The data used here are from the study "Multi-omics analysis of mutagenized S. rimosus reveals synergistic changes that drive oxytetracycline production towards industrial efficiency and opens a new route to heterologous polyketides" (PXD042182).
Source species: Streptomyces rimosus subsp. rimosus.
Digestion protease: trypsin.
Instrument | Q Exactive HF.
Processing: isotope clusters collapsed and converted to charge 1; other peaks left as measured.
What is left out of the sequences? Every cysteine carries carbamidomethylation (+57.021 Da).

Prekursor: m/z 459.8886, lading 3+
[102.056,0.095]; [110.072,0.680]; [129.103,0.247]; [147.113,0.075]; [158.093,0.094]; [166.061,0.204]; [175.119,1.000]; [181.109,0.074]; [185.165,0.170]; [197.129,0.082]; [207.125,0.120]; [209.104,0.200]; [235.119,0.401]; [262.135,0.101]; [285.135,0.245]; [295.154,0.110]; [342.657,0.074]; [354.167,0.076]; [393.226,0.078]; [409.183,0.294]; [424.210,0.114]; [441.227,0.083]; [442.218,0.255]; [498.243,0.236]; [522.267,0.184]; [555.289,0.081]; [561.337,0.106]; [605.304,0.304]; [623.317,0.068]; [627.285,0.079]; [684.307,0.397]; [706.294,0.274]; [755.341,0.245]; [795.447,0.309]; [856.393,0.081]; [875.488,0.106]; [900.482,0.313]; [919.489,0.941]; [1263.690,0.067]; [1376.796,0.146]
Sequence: HAAELTAGEGHER [0.99]
Modifications: none
Elemental formula: C56H88N20O21
Matched intensity: 47%
Protein: Tetracycline repressor protein class H (tetR1, A0ABY3YRQ8)
Protein positions: 180-192
Species: Streptomyces rimosus
Precursor neutral mass: 1376.644 Da
What each peak is:
- 175.12: y1
- 498.24: y4
- 627.29: y5
- 684.31: y6
- 342.66: y6(2+)
- 755.34: y7
- 856.39: y8
- 209.10: b2
- 409.18: b4
- 522.27: b5
- 623.32: b6
- 158.09: y1-17
- 605.30: b6-18
- 181.11: a2
- 102.06: immonium E
- 110.07: immonium H